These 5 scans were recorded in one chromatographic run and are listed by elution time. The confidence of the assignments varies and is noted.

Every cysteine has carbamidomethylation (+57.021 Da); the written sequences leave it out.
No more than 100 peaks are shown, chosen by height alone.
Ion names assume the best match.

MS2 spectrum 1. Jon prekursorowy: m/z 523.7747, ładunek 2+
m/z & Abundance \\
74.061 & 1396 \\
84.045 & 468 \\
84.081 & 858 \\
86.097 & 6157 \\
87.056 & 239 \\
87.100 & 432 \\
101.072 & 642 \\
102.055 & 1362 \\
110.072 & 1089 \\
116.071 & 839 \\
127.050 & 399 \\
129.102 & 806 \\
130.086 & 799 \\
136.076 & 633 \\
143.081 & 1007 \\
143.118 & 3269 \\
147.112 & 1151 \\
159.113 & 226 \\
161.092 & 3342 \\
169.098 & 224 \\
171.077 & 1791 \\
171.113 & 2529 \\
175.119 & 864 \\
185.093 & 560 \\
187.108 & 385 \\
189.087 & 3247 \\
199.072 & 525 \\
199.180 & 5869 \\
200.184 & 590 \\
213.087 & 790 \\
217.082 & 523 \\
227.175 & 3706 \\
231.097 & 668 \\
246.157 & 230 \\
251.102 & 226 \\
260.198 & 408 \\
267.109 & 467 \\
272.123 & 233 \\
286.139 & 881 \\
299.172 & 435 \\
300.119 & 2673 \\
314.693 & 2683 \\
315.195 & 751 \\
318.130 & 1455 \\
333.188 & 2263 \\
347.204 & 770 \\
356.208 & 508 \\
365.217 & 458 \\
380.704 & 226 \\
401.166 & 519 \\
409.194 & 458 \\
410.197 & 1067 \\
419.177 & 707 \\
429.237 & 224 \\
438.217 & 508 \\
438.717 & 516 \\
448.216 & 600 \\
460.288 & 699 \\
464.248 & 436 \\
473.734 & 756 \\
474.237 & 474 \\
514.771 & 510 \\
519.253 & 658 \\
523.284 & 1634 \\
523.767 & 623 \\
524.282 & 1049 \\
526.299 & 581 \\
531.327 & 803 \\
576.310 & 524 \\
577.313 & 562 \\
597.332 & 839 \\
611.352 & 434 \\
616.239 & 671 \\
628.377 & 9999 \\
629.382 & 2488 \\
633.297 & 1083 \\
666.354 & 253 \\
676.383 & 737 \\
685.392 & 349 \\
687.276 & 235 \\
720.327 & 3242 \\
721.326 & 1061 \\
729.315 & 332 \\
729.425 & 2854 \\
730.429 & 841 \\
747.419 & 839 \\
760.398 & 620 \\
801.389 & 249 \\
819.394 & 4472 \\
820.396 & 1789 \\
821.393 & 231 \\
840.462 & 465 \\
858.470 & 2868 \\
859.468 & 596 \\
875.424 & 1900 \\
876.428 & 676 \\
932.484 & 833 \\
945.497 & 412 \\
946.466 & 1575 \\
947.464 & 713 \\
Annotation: 147.112 y1 +K, 260.198 y2 +L, 526.299 y4 +HE, 597.332 y5 +A, 299.172 y5++, 760.398 y6 +Y, 380.704 y6++, 875.424 y7 +D, 438.217 y7++, 946.466 y8 +A, 473.734 y8++, 171.113 b2 +VA, 286.139 b3 +D, 129.102 y1-H2O, 130.086 y1-NH3, 143.118 a2, 84.045 immonium E-H2O, 84.081 immonium K-NH3, 86.097 immonium L/I, 102.055 immonium E, 110.072 immonium H, 136.076 immonium Y, 87.100 immonium L/I 13C, 438.717 y7++ 13C, 474.237 y8++ 13C, 876.428 y7 13C, 947.464 y8 13C
Leading candidate: VADYAHELK as its M+1 isotope (very likely)

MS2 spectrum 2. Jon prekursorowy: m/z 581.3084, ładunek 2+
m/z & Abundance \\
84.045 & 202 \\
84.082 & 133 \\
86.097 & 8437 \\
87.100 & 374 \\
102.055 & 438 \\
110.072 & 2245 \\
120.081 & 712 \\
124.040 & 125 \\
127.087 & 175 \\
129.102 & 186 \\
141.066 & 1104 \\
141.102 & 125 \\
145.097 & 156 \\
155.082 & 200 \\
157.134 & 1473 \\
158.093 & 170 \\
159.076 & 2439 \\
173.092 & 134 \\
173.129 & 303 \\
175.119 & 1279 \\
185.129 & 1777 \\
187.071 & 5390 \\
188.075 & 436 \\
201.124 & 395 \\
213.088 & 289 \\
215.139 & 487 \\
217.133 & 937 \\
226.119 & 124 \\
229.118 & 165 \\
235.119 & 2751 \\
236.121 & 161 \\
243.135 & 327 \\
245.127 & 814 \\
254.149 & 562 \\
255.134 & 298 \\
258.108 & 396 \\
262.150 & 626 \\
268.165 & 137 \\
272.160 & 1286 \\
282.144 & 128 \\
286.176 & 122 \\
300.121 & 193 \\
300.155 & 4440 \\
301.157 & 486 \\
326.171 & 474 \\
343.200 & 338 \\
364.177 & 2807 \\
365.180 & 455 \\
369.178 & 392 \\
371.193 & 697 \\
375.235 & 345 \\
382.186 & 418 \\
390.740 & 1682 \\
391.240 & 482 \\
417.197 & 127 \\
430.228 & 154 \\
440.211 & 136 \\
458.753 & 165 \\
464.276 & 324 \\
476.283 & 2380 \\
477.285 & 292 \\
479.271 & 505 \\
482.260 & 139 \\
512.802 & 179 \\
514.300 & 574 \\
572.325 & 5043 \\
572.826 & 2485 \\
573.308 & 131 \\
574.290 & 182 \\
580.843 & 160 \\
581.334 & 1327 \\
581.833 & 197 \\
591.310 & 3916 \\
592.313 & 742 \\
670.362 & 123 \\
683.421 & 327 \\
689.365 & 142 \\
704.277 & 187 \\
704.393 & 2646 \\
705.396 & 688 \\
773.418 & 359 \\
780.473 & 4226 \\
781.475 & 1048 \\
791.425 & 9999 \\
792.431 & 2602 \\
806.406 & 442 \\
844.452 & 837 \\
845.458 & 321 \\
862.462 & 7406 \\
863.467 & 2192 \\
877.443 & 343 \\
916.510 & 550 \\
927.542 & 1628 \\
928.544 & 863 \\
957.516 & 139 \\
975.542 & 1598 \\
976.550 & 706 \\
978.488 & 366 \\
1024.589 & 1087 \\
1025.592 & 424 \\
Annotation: none
Leading candidate: not identified

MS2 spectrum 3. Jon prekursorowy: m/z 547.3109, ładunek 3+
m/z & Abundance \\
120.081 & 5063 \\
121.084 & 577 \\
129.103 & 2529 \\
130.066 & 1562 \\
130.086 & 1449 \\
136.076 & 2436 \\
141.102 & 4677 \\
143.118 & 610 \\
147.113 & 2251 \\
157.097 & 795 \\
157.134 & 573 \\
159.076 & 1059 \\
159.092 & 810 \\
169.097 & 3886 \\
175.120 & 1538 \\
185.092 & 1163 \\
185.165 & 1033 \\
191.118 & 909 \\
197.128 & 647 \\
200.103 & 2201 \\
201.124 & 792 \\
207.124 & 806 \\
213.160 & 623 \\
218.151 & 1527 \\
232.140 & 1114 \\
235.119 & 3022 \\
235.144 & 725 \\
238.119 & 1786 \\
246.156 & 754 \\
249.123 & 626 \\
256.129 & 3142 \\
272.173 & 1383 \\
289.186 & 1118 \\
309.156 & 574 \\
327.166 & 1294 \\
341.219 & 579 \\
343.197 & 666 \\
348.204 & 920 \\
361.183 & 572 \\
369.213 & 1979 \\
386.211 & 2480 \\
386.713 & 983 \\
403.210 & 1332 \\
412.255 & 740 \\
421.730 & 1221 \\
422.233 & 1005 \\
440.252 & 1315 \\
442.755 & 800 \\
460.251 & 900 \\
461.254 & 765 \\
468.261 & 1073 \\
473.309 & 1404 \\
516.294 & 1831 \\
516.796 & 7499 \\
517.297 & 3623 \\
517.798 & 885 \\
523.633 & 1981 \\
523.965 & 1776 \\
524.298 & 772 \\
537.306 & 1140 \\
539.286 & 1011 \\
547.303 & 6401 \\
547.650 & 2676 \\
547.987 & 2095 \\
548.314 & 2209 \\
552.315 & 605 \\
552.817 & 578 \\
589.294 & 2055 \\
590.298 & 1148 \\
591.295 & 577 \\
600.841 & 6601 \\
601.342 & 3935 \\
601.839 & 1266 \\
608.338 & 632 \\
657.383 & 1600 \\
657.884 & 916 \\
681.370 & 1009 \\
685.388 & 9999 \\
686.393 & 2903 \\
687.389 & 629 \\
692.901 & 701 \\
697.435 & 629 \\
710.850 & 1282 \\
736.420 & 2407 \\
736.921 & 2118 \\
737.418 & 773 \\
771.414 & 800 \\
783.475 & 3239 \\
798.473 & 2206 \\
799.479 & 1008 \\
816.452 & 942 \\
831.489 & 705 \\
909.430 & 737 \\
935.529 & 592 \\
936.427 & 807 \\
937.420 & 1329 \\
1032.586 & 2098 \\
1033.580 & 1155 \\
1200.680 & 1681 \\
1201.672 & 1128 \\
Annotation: 147.113 y1 +K, 218.151 y2 +A, 289.186 y3 +A, 473.309 y5 +LA, 685.388 y7 +PD, 343.197 y7++, 798.473 y8 +I, 935.529 y9 +H, 1032.586 y10 +P, 516.796 y10++, 552.315 y11++ +A, 1200.680 y12 +P, 600.841 y12++, 657.383 y13++ +L, 692.901 y14++ +A, 736.420 y15++ +S, 523.633 y16+++ +P, 169.097 b2 +AP, 256.129 b3 +S, 327.166 b4 +A, 440.252 b5 +L, 537.306 b6 +P, 608.338 b7 +A, 421.730 b9++ +PH, 129.103 y1-H2O, 130.086 y1-NH3, 201.124 y2-NH3, 238.119 b3-H2O, 309.156 b4-H2O, 141.102 a2, 412.255 a5, 157.097 int. PS-CO, 159.076 int. SA, 185.092 int. PS, 207.124 int. PH-CO, 235.119 int. PH, 348.204 int. PHI, 369.213 int. PSAL, 403.210 int. PAPH, 516.294 int. PAPHI, 539.286 int. PDLAAA, 422.233 b9++ 13C, 517.297 y10++ 13C, 517.798 y10++ 13C2, 523.965 y16+++ 13C, 524.298 y16+++ 13C2, 552.817 y11++ 13C, 601.342 y12++ 13C, 601.839 y12++ 13C2, 657.884 y13++ 13C, 686.393 y7 13C, 736.921 y15++ 13C, 737.418 y15++ 13C2, 799.479 y8 13C, 1033.580 y10 13C, 1201.672 y12 13C
Leading candidate: APSALPAPHIPDLAAAK (near certain)

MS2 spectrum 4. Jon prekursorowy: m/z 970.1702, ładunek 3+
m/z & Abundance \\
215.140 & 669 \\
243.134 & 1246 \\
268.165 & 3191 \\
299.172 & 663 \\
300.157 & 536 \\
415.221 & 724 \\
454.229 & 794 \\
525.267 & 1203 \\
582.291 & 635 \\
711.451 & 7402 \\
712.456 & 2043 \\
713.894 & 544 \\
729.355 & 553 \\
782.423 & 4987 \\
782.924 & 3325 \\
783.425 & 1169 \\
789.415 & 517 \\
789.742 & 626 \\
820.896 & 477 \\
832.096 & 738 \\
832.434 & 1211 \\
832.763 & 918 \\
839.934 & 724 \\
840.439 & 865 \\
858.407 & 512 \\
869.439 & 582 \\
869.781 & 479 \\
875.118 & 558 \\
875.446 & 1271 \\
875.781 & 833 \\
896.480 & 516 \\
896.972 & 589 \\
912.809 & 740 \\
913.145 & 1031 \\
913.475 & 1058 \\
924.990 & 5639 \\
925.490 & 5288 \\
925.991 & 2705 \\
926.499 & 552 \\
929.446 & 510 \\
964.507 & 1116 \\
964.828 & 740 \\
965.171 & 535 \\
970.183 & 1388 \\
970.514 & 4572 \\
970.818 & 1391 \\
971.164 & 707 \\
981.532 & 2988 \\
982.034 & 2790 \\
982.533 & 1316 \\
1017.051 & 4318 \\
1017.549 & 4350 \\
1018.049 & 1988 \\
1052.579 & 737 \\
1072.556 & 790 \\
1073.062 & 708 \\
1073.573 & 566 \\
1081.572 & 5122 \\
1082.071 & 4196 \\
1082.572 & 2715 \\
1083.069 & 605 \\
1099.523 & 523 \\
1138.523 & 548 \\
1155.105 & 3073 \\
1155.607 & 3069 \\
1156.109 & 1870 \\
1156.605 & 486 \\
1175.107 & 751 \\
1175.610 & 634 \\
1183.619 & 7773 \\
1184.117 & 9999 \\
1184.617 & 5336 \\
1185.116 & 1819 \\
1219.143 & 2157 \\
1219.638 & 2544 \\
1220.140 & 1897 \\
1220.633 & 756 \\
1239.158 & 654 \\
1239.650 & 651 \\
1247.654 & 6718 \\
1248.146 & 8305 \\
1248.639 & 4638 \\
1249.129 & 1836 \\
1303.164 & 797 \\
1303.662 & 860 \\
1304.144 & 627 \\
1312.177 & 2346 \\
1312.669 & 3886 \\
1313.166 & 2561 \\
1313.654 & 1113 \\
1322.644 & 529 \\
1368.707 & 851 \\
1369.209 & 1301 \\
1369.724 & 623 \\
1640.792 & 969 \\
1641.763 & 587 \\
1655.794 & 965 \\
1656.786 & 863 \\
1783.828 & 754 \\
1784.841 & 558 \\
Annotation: 711.451 y7, 1052.579 y10 +PED, 713.894 y13++ +FAR, 782.423 y14++ +H, 839.934 y15++ +D, 896.480 y16++ +L, 924.990 y17++ +G, 981.532 y18++ +I, 1017.051 y19++ +A, 1081.572 y20++ +E, 1155.105 y21++ +F, 1183.619 y22++ +G, 1219.143 y23++ +A, 1247.654 y24++ +G, 1312.177 y25++ +E, 875.118 y25+++, 1368.707 y26++ +L, 912.809 y26+++, 415.221 b4, 1099.523 b21++, 1175.107 y22-NH3++, 1303.164 y25-H2O++, 268.165 b3-H2O, 454.229 b5-H2O, 525.267 b6-H2O, 582.291 b7-H2O, 729.355 b8-H2O, 858.407 b9-H2O, 929.446 b10-H2O, 215.140 int. TL, 243.134 int. LE, 300.157 int. LEG, 712.456 y7 13C, 782.924 y14++ 13C, 783.425 y14++ 13C2, 840.439 y15++ 13C, 875.446 y25+++ 13C, 875.781 y25+++ 13C2, 913.145 y26+++ 13C, 913.475 y26+++ 13C2, 925.490 y17++ 13C, 925.991 y17++ 13C2, 926.499 y17++ 13C3, 982.034 y18++ 13C, 982.533 y18++ 13C2, 1017.549 y19++ 13C, 1018.049 y19++ 13C2, 1082.071 y20++ 13C, 1082.572 y20++ 13C2, 1083.069 y20++ 13C3, 1155.607 y21++ 13C, 1156.109 y21++ 13C2, 1156.605 y21++ 13C3, 1175.610 y22-NH3++ 13C, 1184.117 y22++ 13C, 1184.617 y22++ 13C2, 1185.116 y22++ 13C3, 1219.638 y23++ 13C, 1220.140 y23++ 13C2, 1220.633 y23++ 13C3, 1248.146 y24++ 13C, 1248.639 y24++ 13C2, 1303.662 y25-H2O++ 13C, 1312.669 y25++ 13C, 1313.166 y25++ 13C2, 1369.209 y26++ 13C
Leading candidate: ATLEGAGFEAIGLDHFARPEDPLAVAAR[+14.0157] (likely)

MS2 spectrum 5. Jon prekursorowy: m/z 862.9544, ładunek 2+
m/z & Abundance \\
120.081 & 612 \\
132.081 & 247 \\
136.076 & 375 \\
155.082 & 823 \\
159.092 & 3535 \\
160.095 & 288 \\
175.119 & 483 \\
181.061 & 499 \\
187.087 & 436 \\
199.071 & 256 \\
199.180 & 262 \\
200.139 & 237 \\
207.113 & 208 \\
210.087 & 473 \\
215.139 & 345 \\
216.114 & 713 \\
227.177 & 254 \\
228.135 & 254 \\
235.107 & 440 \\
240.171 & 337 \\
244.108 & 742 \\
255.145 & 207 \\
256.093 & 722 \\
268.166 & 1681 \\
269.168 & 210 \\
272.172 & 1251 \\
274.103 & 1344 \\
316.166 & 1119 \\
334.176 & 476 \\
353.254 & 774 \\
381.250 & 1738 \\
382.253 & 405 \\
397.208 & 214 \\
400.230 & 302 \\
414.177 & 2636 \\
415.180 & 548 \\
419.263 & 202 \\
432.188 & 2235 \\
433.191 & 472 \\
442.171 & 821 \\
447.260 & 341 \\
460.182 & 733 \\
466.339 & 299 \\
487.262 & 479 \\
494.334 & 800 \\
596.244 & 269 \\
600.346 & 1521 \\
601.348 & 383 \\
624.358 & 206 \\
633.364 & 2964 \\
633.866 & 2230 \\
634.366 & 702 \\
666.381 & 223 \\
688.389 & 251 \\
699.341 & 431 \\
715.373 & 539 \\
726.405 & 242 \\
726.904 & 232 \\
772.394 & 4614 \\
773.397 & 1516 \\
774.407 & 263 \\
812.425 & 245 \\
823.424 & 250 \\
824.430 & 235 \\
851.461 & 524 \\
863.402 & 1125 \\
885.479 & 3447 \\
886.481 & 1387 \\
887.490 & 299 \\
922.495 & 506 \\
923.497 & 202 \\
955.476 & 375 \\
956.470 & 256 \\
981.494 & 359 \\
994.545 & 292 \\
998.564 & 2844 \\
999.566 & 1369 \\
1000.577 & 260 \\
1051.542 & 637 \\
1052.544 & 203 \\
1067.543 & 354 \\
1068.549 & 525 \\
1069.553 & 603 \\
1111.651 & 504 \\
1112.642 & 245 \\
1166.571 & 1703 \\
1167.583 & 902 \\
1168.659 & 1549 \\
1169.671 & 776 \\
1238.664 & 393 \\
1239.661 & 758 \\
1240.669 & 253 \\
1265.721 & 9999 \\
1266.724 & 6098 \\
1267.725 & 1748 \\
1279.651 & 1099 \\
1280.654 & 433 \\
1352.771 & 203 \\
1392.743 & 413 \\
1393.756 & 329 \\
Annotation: none
Leading candidate: no peptide assigned

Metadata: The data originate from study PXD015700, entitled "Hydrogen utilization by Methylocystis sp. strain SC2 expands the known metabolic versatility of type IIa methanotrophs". The sample is from Methylocystis hydrogenophila. The study tests whether the type IIa methanotroph Methylocystis sp. strain SC2 can use hydrogen together with methane to raise biomass and protein yield. Cultures were grown at different CH4/O2 ratios with or without added H2, and their proteomes were compared by label-free proteomics. Conditions of this sample: strain: SC2; material: cells. Digestion of the proteins employed trypsin. Acquired on Q Exactive.